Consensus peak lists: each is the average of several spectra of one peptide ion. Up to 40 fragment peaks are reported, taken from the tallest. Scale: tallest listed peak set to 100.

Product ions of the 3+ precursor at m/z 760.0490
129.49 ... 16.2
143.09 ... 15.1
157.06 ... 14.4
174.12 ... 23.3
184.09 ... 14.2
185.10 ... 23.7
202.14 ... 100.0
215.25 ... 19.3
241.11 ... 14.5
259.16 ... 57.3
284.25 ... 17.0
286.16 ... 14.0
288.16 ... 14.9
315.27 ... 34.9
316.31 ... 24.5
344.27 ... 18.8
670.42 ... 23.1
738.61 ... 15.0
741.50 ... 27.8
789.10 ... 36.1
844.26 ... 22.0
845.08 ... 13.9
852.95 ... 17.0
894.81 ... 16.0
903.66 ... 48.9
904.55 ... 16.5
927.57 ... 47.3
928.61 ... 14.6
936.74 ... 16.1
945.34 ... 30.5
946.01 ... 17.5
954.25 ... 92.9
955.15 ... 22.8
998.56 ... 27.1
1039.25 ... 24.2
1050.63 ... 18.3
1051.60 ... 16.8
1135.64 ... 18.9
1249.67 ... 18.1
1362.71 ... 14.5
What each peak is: a(2) 174.12, b(2)-H2O 184.09, b(2)-NH3 185.10, b(2) 202.14, b(3)-H2O 241.11, b(3) 259.16, y(2) 284.25, a(4) 344.27, y(6) 670.42, y(13)^2 738.61, y(7) 741.50, y(14)^2 789.10, y(15)-H2O^2 844.26, y(15)^2 852.95, y(16)^2 903.66, y(8) 927.57, y(8)+i 928.61, y(17)^2 954.25, y(9) 998.56, y(19)^2 1039.25, y(10) 1135.64, y(11) 1249.67, y(12) 1362.71
Top candidate: NSGITTQTLLNHAWASANNHK
Reliability: very strong, 99%
Next best: none close
Elemental formula: C97H152N32O32; Calculated monoisotopic mass: 2277.1250 Da; Intensity explained: 69%; Cleavages seen: 15 of 20; Residues whose order the peaks leave open: N1-S2, S16-N19, H20-K21

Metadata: Sample source (organism): Zea mays. Fragmented by HCD. Fragment tolerance: 0.5 m/z.